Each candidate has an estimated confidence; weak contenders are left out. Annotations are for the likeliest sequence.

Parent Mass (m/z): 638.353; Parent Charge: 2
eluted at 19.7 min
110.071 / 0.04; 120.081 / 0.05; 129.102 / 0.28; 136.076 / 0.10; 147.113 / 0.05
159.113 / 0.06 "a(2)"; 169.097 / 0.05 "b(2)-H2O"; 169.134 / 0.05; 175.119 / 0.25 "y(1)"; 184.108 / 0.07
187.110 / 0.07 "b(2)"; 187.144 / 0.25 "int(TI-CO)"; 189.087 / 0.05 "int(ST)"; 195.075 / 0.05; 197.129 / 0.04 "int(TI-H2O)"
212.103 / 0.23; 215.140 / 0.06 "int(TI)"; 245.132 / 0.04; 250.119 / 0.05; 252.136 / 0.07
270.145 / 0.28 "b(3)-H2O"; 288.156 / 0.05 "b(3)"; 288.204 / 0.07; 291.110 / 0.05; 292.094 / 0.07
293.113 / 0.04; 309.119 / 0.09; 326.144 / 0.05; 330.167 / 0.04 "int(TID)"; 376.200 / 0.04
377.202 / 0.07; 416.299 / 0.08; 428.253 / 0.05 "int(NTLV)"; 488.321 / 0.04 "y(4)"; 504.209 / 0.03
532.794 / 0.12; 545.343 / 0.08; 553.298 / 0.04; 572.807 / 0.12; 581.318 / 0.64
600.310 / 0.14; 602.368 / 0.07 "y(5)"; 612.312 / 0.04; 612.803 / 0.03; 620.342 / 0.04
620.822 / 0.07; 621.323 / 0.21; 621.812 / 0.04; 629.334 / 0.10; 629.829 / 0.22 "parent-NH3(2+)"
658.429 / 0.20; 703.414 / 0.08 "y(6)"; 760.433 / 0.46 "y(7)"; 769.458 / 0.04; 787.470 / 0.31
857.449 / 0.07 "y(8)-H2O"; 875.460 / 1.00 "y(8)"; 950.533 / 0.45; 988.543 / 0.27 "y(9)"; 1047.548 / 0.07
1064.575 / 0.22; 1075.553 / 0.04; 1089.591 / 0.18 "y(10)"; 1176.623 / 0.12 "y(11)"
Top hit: VSTIDGTNTLVR, confident
Mods: none | Monoisotopic mass: 1274.6830 Da | Share of listed intensity explained: 45% | Measured neutral mass: 1274.691 Da

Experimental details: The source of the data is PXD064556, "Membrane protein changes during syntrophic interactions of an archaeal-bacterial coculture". The study's record names Nitratidesulfovibrio vulgaris str. Hildenborough and Methanococcus maripaludis S2. Sample conditions: treatment: monoculture; material: whole cells; medium: CCMA medium, anaerobic, 37 °C; time: stationary phase. Proteins were proteolysed with trypsin. Peptides were fragmented with HCD and the spectra were recorded on Orbitrap Exploris 480.